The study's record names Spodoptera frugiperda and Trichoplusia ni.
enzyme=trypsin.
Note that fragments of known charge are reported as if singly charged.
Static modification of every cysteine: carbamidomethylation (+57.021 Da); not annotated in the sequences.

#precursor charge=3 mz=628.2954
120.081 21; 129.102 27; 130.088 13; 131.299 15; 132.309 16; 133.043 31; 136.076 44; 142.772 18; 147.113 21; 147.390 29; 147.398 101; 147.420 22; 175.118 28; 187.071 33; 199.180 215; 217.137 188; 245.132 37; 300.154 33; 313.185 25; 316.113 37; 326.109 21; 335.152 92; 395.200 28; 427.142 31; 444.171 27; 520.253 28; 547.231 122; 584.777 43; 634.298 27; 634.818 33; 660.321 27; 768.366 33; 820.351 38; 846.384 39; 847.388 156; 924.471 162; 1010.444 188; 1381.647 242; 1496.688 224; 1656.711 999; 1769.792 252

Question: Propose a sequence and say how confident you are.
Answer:
1. LLCDNVEDRPEFYGR, probability 0.99

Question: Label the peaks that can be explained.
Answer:
- y1, 175.118
- y3, 395.200
- y6, 768.366
- y7, 924.471
- y8++, 520.253
- y9++, 584.777
- y10++, 634.298
- y11, 1381.647
- y12, 1496.688
- y13, 1656.711
- y14, 1769.792
- y13-NH3++, 820.351
- b14-NH3++, 846.384
- a2, 199.180
- F immonium, 120.081
- C(cam) immonium, 133.043
- Y immonium, 136.076

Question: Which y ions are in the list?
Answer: y1, y3, y6, y7, y8, y9, y10, y11, y12, y13 and y14.

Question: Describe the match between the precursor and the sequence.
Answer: Using the theoretical m/z of 628.2966, one obtains an error of -1.9 ppm.

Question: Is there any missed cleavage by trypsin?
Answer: It has none.

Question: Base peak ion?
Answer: The signal at m/z 1656.711 is annotated y13: the last 13 residues (CDNVEDRPEFYGR), charge 1+.